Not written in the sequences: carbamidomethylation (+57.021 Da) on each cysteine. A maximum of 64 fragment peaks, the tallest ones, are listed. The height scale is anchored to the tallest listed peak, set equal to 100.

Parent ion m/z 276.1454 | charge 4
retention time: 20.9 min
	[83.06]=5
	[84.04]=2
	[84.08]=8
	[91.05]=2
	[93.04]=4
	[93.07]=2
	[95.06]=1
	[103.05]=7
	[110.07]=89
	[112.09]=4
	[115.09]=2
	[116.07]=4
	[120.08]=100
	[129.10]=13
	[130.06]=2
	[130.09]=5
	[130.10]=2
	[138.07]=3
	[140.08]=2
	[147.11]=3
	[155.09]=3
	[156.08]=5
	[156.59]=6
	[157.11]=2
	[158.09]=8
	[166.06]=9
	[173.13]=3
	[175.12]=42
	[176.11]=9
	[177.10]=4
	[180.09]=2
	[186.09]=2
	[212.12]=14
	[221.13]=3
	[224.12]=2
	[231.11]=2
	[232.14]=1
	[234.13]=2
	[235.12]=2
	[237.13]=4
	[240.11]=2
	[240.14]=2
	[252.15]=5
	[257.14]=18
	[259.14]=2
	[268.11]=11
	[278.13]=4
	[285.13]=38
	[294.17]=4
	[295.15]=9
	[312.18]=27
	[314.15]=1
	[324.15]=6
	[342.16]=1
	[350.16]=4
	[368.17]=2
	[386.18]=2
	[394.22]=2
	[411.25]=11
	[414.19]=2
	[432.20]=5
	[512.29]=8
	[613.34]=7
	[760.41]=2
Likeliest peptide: GFHFTTVHR
Match confidence: 99%
Precursor mass error: +0.8 ppm
Bonds covered: 6 of 8
Protein match: Rhoptry neck protein RON8 (RON8, S8F1T4)
Protein positions: 614-622
Order taken from the database: G1-H3
Labelled peaks:
110.07: imm H
112.09: imm R-NH3
120.08: imm F
156.59: y2++
157.11: y1-H2O+
158.09: y1-NH3+
175.12: y1+
177.10: a2+
237.13: internal VH
257.14: internal FH-CO
285.13: internal FH
294.17: y2-H2O+
295.15: y2-NH3+
312.18: y2+
324.15: b3-H2O+
342.16: b3+
368.17: internal HFT-H2O
386.18: internal HFT
394.22: y3-NH3+
411.25: y3+
432.20: internal FHF
512.29: y4+
613.34: y5+
760.41: y6+

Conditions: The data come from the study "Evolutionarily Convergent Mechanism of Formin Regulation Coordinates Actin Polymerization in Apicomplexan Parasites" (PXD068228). Taxonomy: Toxoplasma gondii ME49. The sample: strain: ME49; extract: in-gel tryptic digest. The protease here was trypsin. Data acquired on Orbitrap Eclipse.